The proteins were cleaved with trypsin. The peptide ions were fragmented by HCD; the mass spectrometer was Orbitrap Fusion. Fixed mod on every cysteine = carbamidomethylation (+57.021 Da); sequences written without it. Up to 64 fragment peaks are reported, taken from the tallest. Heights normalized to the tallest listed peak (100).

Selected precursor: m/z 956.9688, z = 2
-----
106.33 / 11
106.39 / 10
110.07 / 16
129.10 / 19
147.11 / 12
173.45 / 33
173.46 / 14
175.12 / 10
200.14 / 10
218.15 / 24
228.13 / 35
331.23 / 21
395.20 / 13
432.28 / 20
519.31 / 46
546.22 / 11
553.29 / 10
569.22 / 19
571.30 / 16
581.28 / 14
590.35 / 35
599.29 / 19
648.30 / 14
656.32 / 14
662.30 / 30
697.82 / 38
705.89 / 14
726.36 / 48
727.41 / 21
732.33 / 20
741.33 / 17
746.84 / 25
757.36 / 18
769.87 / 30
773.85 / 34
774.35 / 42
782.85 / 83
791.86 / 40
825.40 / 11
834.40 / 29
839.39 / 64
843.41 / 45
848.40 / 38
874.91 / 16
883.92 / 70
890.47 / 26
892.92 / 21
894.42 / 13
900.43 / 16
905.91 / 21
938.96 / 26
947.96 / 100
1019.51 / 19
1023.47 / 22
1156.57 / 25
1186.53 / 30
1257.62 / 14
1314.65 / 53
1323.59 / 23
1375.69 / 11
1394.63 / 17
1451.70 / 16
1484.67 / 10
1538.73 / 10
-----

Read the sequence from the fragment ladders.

The precursor is at m/z 956.9688, its charge is 2+, and its neutral mass is 1911.923 Da.

y series | from C-terminus | start H2O + H+ (19.018):
y1 147.11: +128.09 = K
y2 218.15: +71.04 = A
y3 331.23: +113.08 = L/I
y4 432.28: +101.05 = T
y5 519.31: +87.03 = S
y6 590.35: +71.04 = A
y7 727.41: +137.06 = H
y8 890.47: +163.06 = Y
y9 1019.51: +129.04 = E
y10 1156.57: +137.06 = H
y11 1257.62: +101.05 = T
y12 1314.65: +57.03 = G
y13 1451.70: +137.05 = H
y14 1538.73: +87.03 = S
Subtracting the last y ion from MH+: 374.20 = a gap of unknown composition

b ions read from the N-terminal end; the starting point is a proton (1.007):
b2 228.13: +227.12 = a gap consistent with A + R, or L/I + N, or Q + V
b? 599.29: +371.16 = a gap of unknown composition
b? 656.32: +57.03 = G
b? 757.36: +101.04 = T
b? 894.42: +137.06 = H
b? 1023.47: +129.05 = E
b? 1186.53: +163.06 = Y
b? 1323.59: +137.06 = H
b? 1394.63: +71.04 = A

Given the precursor mass, the b ion at 228.13 and the y ion at 1538.73 break bonds that are 147.08 apart: F

Together the steps give [gap 227.12]FSHGTHEYHASTLAK, with each open stretch written as its mass. L stands for leucine or isoleucine, which have the same mass.

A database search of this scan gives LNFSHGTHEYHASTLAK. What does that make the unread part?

LN weighs 227.127, for the gap of 227.12.
Calculated mass 1911.923 Da; observed 1911.923 Da.

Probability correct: 99%
Identified fragments: Imm-H (110.07) | y1-H2O (129.10) | y1 (147.11) | a2 (200.14) | y2 (218.15) | b2 (228.13) | y3 (331.23) | y4 (432.28) | y5 (519.31) | a5 (571.30) | b5-H2O (581.28) | y6 (590.35) | b5 (599.29) | b6 (656.32) | b11^2 (662.30) | b12^2 (697.82) | y13^2 (726.36) | y7 (727.41) | b13-H2O^2 (732.33) | b13^2 (741.33) | b7 (757.36) | y14^2 (769.87) | b14-H2O^2 (782.85) | b14^2 (791.86) | y15-H2O^2 (834.40) | b15-H2O^2 (839.39) | y15^2 (843.41) | b15^2 (848.40) | b16-H2O^2 (874.91) | b16^2 (883.92) | y8 (890.47) | b8 (894.42) | y16^2 (900.43) | parent-H2O^2 (947.96) | y9 (1019.51) | b9 (1023.47) | y10 (1156.57) | b10 (1186.53) | y11 (1257.62) | y12 (1314.65) | b11 (1323.59) | b12 (1394.63) | y13 (1451.70) | y14 (1538.73)